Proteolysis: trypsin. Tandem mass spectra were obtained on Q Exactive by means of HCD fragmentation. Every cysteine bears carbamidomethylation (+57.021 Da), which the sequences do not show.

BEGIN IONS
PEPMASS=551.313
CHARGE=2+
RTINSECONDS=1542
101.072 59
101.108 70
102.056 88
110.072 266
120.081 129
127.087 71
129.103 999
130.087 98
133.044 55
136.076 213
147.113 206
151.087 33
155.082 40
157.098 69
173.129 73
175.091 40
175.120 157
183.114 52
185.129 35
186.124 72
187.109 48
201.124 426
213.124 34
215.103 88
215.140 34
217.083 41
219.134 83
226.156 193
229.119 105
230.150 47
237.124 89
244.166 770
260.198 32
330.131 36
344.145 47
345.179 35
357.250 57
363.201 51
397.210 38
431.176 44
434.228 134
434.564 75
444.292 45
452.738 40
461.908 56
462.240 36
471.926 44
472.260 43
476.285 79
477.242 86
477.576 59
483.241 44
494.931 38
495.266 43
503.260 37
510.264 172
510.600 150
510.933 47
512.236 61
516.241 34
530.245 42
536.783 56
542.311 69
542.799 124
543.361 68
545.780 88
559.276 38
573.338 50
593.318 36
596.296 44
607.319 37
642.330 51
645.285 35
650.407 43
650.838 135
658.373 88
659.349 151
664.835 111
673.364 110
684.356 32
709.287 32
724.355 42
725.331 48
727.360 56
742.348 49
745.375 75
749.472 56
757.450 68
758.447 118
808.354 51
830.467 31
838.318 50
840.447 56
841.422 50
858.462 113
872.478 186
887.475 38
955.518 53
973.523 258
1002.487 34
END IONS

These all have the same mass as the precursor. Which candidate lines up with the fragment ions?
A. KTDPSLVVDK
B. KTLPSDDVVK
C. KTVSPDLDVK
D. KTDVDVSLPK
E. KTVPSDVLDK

D
b and y ions matched: 7 for A, 5 for B, 5 for C, 13 for D and 5 for E.

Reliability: very strong
Peak labels:
147.113 y1 +K
244.166 y2 +P
357.250 y3 +L
658.373 y6 +DVS
757.450 y7 +V
872.478 y8 +D
973.523 y9 +T
230.150 b2 +KT
345.179 b3 +D
559.276 b5 +VD
745.375 b7 +VS
858.462 b8 +L
955.518 b9 +P
129.103 y1-H2O
130.087 y1-NH3
226.156 y2-H2O
213.124 b2-NH3
727.360 b7-H2O
840.447 b8-H2O
101.108 a1
830.467 a8
542.311 precursor-H2O(2+)
542.799 precursor-NH3(2+)
330.131 internal DVD
431.176 internal TDVD